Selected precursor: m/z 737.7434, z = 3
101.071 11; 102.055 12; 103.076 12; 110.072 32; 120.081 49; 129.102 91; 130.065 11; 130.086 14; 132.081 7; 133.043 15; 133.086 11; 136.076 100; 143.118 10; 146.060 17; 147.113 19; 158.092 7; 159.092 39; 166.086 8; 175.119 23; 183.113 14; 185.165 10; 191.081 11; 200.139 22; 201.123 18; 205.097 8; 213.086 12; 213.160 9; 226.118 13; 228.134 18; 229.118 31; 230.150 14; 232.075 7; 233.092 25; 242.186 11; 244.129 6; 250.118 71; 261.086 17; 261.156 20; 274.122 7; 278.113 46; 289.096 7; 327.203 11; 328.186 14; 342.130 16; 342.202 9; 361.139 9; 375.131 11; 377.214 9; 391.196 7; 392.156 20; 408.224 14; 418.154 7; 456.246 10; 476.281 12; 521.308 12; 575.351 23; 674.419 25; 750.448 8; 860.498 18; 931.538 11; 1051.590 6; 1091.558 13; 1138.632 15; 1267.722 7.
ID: NYNLVEVLKSMGITKLFNK
Reliability: 99%
Monoisotopic mass: 2210.2133 Da
Precursor neutral mass: 2210.208 Da
Annotated peaks:
136.076 imm(Y)
129.102 y1-18
250.118 a2
120.081 imm(F)
278.113 b2
392.156 b3
261.156 y2
147.113 y1
261.086 b2-17
1138.632 y10
328.186 VEV internal
408.224 y3
130.086 y1-17
521.308 y4
102.055 imm(E)
375.131 b3-17
327.203 NLV internal
456.246 NLVE internal
342.202 LVE internal
750.448 y6
391.196 y3-17
1051.590 y9
244.129 y2-17

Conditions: Derived from Rattus norvegicus. The sample: method: nanoLC-MS/MS, data-dependent acquisition, label-free. Enzyme: trypsin.